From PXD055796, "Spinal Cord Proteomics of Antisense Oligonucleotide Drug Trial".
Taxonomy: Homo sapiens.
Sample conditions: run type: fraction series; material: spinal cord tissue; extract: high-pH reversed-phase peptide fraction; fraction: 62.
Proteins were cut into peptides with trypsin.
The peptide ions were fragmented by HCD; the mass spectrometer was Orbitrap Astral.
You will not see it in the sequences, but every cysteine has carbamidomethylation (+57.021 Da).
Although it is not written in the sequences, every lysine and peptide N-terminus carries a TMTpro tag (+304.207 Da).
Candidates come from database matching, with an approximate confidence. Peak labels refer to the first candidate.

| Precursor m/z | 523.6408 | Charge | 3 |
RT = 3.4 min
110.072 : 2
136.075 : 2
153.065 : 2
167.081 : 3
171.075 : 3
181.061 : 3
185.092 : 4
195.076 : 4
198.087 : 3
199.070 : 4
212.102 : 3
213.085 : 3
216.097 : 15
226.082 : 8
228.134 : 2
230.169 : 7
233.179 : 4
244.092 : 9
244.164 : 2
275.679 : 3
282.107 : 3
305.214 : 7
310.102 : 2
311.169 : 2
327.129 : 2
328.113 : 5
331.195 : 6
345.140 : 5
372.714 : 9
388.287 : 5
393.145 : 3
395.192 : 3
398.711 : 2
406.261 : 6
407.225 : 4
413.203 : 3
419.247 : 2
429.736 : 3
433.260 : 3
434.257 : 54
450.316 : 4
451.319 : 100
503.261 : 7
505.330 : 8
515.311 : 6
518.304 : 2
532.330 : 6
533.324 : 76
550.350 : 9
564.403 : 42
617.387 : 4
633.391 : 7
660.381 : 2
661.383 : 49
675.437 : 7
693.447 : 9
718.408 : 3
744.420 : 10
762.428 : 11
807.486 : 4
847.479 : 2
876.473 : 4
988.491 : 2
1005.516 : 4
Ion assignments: y1 +K at 451.319, y2 +L at 564.403, y3 +E at 693.447, y4 +N at 807.486, b1 +E at 434.257, b2 +V at 533.324, b3 +Q at 661.383, b4 +T at 762.428, b5 +N at 876.473, b6 +E at 1005.516, y3-18 at 675.437, b2-18 at 515.311, b4-18 at 744.420, b6-17 at 988.491, a1 at 406.261, a2 at 505.330, a3 at 633.391, int TN-18 at 198.087, int TN at 216.097, int NE-18 at 226.082, int VQ at 228.134, int NE at 244.092, int TNE-18 at 327.129, int TNE at 345.140, intact tag at 305.214
What it could be:
- EVQTNELK, secure
Elemental formula: C56[13C]14H119N13[15N]4O22 | Theoretical neutral mass: 1567.9067 Da | Error: -3.9 ppm | Bond coverage: 7 of 7 | Source protein: Band 4.1-like protein 2 (EPB41L2, O43491) | Precursor neutral mass: 1567.901 Da